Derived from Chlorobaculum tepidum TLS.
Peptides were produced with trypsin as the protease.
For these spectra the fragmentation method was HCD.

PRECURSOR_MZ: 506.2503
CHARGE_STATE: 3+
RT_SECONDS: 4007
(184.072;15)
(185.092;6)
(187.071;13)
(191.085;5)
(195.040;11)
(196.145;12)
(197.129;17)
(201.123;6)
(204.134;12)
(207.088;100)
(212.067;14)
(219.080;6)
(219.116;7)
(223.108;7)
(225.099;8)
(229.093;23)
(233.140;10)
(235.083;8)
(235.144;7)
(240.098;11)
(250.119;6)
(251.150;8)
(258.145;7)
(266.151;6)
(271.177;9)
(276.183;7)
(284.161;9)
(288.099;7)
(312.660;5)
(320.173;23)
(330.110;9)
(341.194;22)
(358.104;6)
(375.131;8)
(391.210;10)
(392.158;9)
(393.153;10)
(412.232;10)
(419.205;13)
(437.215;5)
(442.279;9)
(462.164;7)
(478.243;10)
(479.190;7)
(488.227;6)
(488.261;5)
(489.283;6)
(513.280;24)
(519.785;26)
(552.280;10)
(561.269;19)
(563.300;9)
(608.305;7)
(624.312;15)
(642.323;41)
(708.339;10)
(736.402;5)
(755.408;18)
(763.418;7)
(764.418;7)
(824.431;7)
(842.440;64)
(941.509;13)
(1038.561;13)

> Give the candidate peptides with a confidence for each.
NNYSPVSIETAHGK, very strong, 99%

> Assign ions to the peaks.
int(SP) 185.092
int(PV) 197.129
int(SI) 201.123
y2 204.134
b2-NH3 212.067
b2 229.093
int(SPV-H2O) 266.151
int(SPV) 284.161
y6-H2O²⁺ 312.660
y3 341.194
b3-NH3 375.131
b3 392.158
y4 412.232
b4-NH3 462.164
b4 479.190
y5 513.280
y10²⁺ 519.785
y11²⁺ 563.300
y6-H2O 624.312
y6 642.323
y7 755.408
y8-H2O 824.431
y8 842.440
y9 941.509
y10 1038.561

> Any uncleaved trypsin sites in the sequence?
None present.